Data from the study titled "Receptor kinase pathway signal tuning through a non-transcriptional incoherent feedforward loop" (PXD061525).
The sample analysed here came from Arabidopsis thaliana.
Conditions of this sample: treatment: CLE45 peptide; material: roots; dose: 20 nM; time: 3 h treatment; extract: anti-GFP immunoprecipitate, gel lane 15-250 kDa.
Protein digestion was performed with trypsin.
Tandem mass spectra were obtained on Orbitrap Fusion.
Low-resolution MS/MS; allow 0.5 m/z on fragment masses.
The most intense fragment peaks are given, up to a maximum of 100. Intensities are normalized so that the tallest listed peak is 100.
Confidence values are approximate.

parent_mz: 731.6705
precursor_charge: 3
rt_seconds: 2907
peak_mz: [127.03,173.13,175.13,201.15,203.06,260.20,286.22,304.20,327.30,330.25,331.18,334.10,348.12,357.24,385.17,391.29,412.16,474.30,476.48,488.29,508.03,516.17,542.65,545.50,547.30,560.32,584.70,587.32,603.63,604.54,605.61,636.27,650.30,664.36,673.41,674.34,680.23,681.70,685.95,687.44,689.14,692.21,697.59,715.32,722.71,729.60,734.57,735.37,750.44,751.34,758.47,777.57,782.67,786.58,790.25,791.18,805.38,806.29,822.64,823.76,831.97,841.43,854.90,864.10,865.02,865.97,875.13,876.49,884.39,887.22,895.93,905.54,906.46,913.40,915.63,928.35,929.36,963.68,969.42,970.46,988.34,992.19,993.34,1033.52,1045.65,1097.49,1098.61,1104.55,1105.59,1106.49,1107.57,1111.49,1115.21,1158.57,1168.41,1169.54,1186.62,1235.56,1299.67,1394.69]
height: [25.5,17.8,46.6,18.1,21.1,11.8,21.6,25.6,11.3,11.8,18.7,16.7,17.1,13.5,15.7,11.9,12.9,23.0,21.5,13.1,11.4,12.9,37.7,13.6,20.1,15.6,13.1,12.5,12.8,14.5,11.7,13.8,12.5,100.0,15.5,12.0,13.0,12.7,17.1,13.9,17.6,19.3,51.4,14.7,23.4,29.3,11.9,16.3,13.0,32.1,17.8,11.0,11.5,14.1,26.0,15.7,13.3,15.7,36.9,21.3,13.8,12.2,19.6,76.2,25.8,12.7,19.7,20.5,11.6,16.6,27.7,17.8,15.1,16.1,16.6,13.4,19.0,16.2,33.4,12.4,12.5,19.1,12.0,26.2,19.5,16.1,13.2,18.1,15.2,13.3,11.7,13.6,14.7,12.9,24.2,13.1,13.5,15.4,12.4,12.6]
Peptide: AMTVFWSAMAQSM[Oxidation]TSRPM[Oxidation]K
Est. probability: 0.99
Competing matches: none close
Formula: C93H149N25O28S4
Precursor mass error: +0.5 ppm
Matched intensity: 24%
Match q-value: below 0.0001
Measured neutral mass: 2191.990 Da
Stretches of unproven order: A1-M2, W6-S7, S12-M13, T14-S15, P17-K19
Identified fragments:
a2	175.13
b2	203.06
b3	304.20
b4-H2O	385.17
y3	391.29
y4	547.30
y10^2	584.70
y11^2	650.30
y17^3	664.36
y12^2	685.95
y6	735.37
b7-H2O	805.38
y14^2	822.64
y15^2	895.93
y8	969.42
y8 iso1	970.46
y9	1097.49
y9 iso1	1098.61
y11	1299.67